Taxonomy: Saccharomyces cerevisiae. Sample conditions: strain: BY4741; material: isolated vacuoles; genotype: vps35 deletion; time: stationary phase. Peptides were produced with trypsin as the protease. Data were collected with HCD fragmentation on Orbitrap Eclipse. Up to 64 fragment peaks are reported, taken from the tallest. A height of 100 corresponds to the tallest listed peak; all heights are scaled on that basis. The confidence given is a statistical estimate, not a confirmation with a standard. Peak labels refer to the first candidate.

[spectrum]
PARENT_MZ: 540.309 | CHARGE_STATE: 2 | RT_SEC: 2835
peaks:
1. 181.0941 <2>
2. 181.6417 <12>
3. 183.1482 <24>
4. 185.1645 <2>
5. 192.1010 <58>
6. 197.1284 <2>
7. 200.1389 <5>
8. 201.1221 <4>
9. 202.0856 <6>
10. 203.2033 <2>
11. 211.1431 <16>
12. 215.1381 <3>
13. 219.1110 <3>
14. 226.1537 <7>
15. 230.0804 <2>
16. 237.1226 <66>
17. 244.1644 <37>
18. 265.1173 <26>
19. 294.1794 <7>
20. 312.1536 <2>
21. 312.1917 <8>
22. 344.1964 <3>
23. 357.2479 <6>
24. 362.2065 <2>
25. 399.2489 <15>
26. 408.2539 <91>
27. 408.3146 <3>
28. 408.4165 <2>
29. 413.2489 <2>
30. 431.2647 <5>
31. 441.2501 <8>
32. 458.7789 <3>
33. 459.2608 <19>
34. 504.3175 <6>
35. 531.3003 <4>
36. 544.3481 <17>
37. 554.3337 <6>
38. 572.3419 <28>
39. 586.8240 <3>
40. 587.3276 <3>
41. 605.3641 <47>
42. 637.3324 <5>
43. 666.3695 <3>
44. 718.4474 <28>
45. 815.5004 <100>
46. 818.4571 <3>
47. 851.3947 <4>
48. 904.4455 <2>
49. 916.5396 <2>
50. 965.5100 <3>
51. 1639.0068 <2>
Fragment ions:
int. PL-28 183.1482
int. LT-18 197.1284
int. PL 211.1431
int. LT 215.1381
y2-18 226.1537
a2 237.1226
y2 244.1644
b2 265.1173
y5-18(2+) 294.1794
int. TPL 312.1917
int. LTF-18 344.1964
y3 357.2479
int. LTF 362.2065
y7-18(2+) 399.2489
y7(2+) 408.2539
y8(2+) 458.7789
int. PLTF 459.2608
y4 504.3175
prec-18(2+) 531.3003
int. PLTFL 572.3419
y5 605.3641
y6 718.4474
y7 815.5004
y8 916.5396
ID: YTPLTFLPK
Confidence: high
Alternative assignments: n/a
Elemental formula: C54H82N10O13; Share of listed intensity explained: 76%; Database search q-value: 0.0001; Protein: Phospholipid-transporting ATPase DNF1 (DNF1, P32660); Residues: 201-209; Residues whose order the peaks leave open: P8-K9